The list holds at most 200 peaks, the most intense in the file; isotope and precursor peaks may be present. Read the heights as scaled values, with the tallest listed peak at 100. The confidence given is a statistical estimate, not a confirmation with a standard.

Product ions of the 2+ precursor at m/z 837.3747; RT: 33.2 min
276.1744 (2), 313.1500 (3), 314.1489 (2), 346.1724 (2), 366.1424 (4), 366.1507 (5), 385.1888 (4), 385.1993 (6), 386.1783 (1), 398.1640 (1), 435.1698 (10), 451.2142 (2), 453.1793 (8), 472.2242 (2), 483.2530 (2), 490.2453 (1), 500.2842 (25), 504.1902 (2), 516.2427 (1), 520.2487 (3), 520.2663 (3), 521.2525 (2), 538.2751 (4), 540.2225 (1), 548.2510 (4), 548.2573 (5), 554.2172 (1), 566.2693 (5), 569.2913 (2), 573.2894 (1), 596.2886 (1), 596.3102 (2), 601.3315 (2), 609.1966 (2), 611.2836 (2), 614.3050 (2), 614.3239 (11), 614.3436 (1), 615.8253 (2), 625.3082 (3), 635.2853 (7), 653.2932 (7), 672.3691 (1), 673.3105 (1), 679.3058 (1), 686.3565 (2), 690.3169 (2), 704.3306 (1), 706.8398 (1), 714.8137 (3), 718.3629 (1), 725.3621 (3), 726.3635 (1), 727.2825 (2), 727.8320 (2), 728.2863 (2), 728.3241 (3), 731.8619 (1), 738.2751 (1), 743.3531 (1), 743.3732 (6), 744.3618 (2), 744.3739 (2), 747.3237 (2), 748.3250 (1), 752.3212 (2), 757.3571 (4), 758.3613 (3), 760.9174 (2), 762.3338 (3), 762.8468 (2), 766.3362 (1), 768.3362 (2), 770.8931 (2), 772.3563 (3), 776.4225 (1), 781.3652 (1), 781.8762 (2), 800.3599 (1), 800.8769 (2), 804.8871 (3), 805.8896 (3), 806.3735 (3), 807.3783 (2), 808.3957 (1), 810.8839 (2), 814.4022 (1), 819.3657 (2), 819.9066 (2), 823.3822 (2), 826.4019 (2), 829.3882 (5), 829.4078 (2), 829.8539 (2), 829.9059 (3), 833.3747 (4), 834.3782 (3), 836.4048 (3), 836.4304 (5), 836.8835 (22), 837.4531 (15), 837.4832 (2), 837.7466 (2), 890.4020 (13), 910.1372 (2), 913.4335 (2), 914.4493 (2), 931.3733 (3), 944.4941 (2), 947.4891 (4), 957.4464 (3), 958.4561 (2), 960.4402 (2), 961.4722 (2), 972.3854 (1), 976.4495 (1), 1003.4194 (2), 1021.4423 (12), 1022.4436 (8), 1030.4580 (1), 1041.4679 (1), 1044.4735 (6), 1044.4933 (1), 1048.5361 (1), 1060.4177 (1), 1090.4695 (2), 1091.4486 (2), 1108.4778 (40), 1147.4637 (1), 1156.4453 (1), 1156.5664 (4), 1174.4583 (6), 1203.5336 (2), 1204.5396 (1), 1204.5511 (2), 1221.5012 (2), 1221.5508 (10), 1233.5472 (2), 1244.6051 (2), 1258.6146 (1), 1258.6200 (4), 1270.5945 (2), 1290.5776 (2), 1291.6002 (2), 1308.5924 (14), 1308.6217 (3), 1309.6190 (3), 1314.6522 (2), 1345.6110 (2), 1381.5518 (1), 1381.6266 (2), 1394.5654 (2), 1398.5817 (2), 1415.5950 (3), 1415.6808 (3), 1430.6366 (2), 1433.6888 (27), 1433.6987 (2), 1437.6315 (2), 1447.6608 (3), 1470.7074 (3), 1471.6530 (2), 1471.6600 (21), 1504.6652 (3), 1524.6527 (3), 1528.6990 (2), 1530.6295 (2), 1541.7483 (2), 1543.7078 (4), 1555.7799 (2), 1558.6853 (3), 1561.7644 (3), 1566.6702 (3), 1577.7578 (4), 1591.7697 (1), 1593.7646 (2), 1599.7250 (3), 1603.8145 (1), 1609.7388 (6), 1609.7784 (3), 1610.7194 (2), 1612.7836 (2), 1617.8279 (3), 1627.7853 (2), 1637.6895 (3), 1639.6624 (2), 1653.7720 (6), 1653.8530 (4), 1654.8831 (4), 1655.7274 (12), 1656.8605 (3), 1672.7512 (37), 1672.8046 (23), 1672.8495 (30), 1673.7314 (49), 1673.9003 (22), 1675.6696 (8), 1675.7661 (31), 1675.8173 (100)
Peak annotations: 500.2842 (y4) | 614.3239 (y5) | 743.3732 (y6) | 890.4020 (y7) | 1021.4423 (y8) | 1108.4778 (y9) | 1221.5508 (y10) | 611.2836 (y10++) | 1308.5924 (y11) | 1471.6530 (y12) | 366.1507 (b3) | 453.1793 (b4) | 566.2693 (b5) | 653.2932 (b6) | 931.3733 (b8) | 1060.4177 (b9) | 1174.4583 (b10) | 483.2530 (y4-NH3) | 725.3621 (y6-H2O) | 826.4019 (y7-CH4SO) | 957.4464 (y8-CH4SO) | 1044.4735 (y9-CH4SO) | 1090.4695 (y9-H2O) | 1091.4486 (y9-NH3) | 1290.5776 (y11-H2O) | 762.8468 (y13-H2O++) | 435.1698 (b4-H2O) | 548.2510 (b5-H2O) | 635.2853 (b6-H2O) | 1156.4453 (b10-H2O) | 1381.5518 (b12-H2O) | 1673.7314 (p) | 726.3635 (y6-H2O 13C) | 744.3739 (y6 13C) | 958.4561 (y8-CH4SO 13C) | 1022.4436 (y8 13C)
Likeliest peptide: MAYSLSMM(ox)ENPQQK (confidence 99%)
Molecular formula: C69H112N18O24S3
Monoisotopic mass: 1672.7259 Da
Error: +5.3 ppm
Explained intensity: 29%
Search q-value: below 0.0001
Precursor neutral mass: 1672.735 Da
Residues the ladder does not order: M1-A2, P11-K14

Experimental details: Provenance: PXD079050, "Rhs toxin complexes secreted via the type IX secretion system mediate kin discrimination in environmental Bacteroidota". The sample comes from Chryseobacterium nematophagum. Proteolysis: trypsin. Analysis was carried out on timsTOF HT.